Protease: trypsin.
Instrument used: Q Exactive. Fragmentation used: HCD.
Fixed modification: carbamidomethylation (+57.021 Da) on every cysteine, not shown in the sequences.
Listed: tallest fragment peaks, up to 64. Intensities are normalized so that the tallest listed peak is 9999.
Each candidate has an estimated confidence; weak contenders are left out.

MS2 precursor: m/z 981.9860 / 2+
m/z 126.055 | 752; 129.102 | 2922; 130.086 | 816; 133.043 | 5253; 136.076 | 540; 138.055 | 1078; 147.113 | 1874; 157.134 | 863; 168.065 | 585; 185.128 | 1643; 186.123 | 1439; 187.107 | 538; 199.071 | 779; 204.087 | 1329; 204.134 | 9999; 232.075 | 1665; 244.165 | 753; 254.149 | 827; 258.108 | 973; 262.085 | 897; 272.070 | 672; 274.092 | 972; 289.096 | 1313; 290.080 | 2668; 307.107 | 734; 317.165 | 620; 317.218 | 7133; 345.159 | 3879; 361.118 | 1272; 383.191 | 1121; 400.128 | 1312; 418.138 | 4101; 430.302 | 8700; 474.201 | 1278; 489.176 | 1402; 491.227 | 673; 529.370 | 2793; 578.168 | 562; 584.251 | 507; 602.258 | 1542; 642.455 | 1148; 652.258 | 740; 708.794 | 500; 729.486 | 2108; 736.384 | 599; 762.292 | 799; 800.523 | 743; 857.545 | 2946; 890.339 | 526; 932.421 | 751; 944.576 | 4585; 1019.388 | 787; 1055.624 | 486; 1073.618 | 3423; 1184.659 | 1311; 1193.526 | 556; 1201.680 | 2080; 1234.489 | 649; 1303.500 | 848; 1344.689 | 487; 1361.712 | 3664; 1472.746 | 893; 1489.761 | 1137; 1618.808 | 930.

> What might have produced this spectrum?
IACEQCQESGASLVLLGK [99%]

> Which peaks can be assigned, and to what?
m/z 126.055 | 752 ?; 129.102 | 2922 y1-H2O; 130.086 | 816 y1-NH3; 133.043 | 5253 imm. C(cam); 136.076 | 540 ?; 138.055 | 1078 ?; 147.113 | 1874 y1; 157.134 | 863 a2; 168.065 | 585 ?; 185.128 | 1643 b2; 186.123 | 1439 y2-H2O; 187.107 | 538 y2-NH3; 199.071 | 779 ?; 204.087 | 1329 ?; 204.134 | 9999 y2; 232.075 | 1665 int. AC; 244.165 | 753 ?; 254.149 | 827 ?; 258.108 | 973 int. EQ; 262.085 | 897 int. CE-CO; 272.070 | 672 int. CE-H2O; 274.092 | 972 ?; 289.096 | 1313 int. QC; 290.080 | 2668 int. CE; 307.107 | 734 ?; 317.165 | 620 a3; 317.218 | 7133 y3; 345.159 | 3879 b3; 361.118 | 1272 int. ACE; 383.191 | 1121 ?; 400.128 | 1312 int. CEQ-H2O; 418.138 | 4101 int. CEQ; 430.302 | 8700 y4; 474.201 | 1278 b4; 489.176 | 1402 int. ACEQ; 491.227 | 673 ?; 529.370 | 2793 y5; 578.168 | 562 int. CEQC; 584.251 | 507 b5-H2O; 602.258 | 1542 b5; 642.455 | 1148 y6; 652.258 | 740 ?; 708.794 | 500 ?; 729.486 | 2108 y7; 736.384 | 599 y14-H2O(2+); 762.292 | 799 b6; 800.523 | 743 y8; 857.545 | 2946 y9; 890.339 | 526 ?; 932.421 | 751 ?; 944.576 | 4585 y10; 1019.388 | 787 b8; 1055.624 | 486 ?; 1073.618 | 3423 y11; 1184.659 | 1311 y12-NH3; 1193.526 | 556 ?; 1201.680 | 2080 y12; 1234.489 | 649 b11; 1303.500 | 848 b12-H2O; 1344.689 | 487 y13-NH3; 1361.712 | 3664 y13; 1472.746 | 893 y14-NH3; 1489.761 | 1137 y14; 1618.808 | 930 y15.

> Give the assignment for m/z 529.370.
The peak at m/z 529.370 is y5: the last 5 residues (VLLGK), charge 1+.

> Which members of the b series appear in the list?
b2, b3, b4, b5, b6, b8 and b11.

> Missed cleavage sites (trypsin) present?
The peptide contains none.